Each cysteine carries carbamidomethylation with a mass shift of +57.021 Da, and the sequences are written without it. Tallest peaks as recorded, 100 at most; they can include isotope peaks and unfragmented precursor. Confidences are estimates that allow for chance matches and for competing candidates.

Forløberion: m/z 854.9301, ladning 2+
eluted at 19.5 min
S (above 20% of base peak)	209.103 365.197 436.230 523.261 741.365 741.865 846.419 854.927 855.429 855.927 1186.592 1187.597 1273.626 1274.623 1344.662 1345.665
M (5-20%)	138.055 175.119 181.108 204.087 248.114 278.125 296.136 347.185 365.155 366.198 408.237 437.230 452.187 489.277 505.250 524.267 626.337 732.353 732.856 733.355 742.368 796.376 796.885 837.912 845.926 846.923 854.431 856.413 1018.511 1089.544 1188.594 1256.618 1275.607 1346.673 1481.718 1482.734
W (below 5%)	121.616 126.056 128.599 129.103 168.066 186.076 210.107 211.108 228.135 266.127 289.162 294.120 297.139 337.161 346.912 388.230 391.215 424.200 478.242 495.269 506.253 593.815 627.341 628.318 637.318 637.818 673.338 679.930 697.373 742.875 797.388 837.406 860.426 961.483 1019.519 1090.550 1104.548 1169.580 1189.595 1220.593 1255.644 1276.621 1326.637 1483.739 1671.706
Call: VQHASPAGTYAHTVNR
Estimated confidence: 0.99
Molecular formula: C73H113N25O23
Calculated mass: 1707.8441 Da
Mass error: +0.9 ppm
Bond coverage: 13 of 15
Measured neutral mass: 1707.846 Da
Explained peaks:
parent++ 13C: 855.429
y11: 1186.592
parent++: 854.927
y12: 1273.626
y11 13C: 1187.597
y14++: 741.365
b3: 365.197
y14++ 13C: 741.865
y12 13C: 1274.623
y13: 1344.662
b5: 523.261
parent++ 13C2: 855.927
internal-HA: 209.103
b4: 436.230
y13 13C: 1345.665
parent-NH3++: 846.419
y14++ 13C2: 742.368
y14-H2O++: 732.353
internal-HAS: 296.136
y11 13C2: 1188.594
parent-H2O++: 845.926
y14-H2O++ 13C: 732.856
b5-H2O: 505.250
y14: 1481.718
y4: 489.277
y9: 1018.511
parent-NH3++ 13C: 846.923
y13 13C2: 1346.673
b5 13C: 524.267
a4: 408.237
internal-HAS-H2O: 278.125
b3-H2O: 347.185
y15-NH3++: 796.885
y14-H2O++ 13C2: 733.355
y10: 1089.544
y5: 626.337
y1: 175.119
internal-HA-CO: 181.108
b3 13C: 366.198
b4 13C: 437.230
y6: 697.373
b2: 228.135
b7-H2O: 673.338
a5: 495.269
y12++: 637.318
y15-NH3++ 13C: 797.388
y12++ 13C: 637.818
y2: 289.162
internal-HAS 13C: 297.139
y8: 961.483
b2-NH3: 211.108
y3: 388.230
y10 13C: 1090.550
y11-NH3: 1169.580
y9 13C: 1019.519
y11 13C3: 1189.595
y14++ 13C3: 742.875
y5 13C: 627.341
y12-H2O++: 628.318
b5-H2O 13C: 506.253
internal-HA 13C: 210.107
internal-QHA: 337.161

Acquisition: The peptides come from proteins digested with trypsin.